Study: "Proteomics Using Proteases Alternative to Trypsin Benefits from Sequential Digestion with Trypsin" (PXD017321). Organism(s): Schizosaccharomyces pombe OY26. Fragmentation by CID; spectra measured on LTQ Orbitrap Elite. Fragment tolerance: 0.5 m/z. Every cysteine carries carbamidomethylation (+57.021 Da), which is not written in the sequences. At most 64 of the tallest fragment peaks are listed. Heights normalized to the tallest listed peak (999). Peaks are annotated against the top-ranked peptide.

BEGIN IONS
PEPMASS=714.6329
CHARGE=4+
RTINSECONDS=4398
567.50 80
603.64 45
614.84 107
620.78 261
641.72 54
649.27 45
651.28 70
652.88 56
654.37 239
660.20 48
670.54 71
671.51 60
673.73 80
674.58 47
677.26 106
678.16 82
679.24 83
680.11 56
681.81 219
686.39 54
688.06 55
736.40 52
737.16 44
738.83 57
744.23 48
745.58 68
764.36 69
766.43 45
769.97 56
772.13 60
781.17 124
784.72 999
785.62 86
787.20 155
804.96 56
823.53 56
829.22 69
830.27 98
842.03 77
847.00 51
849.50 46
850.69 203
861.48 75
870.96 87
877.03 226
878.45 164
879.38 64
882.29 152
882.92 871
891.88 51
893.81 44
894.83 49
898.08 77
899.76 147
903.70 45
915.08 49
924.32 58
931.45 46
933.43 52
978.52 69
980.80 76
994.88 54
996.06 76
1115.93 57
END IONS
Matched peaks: y_5 at 677.26, y_6 at 764.36, y_7 at 878.45, y_12²⁺ at 681.81, y_15²⁺ at 850.69, y_15³⁺ at 567.50, y_16³⁺ at 620.78, y_20³⁺ at 787.20, y_23³⁺ at 882.92, y_7+i at 879.38
Candidate: (ac)-PAGTKEQIECPLKGVTLLNSPRYNK (near certain)
Formula: C125H207N35O39S
Precursor mass error: +0.5 ppm
Matched intensity: 31%
Backbone bonds with an ion: 8 of 24
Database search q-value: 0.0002
Source protein: NAD-dependent malic enzyme (mae2, P40375)